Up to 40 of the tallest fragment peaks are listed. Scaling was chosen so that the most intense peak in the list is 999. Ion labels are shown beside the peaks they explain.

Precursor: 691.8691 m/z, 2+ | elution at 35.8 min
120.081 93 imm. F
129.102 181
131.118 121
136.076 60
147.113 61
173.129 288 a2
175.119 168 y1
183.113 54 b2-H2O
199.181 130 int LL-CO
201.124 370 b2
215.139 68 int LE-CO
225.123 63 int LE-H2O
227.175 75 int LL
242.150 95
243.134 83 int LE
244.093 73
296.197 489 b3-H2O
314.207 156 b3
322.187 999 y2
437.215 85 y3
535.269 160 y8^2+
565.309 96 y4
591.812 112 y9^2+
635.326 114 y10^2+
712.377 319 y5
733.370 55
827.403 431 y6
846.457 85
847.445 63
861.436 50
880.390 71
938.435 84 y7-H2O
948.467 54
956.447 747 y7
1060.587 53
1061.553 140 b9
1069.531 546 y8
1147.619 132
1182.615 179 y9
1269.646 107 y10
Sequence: LSLLEDFKDFR
Confidence: 99%
Lower-ranked matches: n/a
Mods: none
Elemental formula: C64H99N15O19
Calculated monoisotopic mass: 1381.7242 Da
Mass error: -0.4 ppm
Explained intensity: 84%
Backbone bonds with an ion: 10 of 10
From protein: Centrosomal protein of 128 kDa (CEP128, Q6ZU80)
Protein positions: 976-986
Observed mass: 1381.724 Da
Residues the ladder does not order: none
Apparently also in the isolation window: LQNELDNVSTLLEEAEKK (3+), giving y1 147.113, b2 242.150, y6 733.370, y7 846.457, y9 1060.587, y10 1147.619

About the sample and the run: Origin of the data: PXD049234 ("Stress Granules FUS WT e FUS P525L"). This one is from Homo sapiens. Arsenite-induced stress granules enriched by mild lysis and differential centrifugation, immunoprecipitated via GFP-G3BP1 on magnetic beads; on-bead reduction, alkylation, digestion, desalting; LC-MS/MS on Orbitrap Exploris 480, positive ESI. Recorded for this sample: material: stress granule immunoprecipitate; genotype: FUS wild type; treatment: anti-GFP pull-down (GFP-G3BP1); stress: sodium arsenite 0.5 mM. The digest was prepared with trypsin. Data were collected with HCD fragmentation on Orbitrap Exploris 480.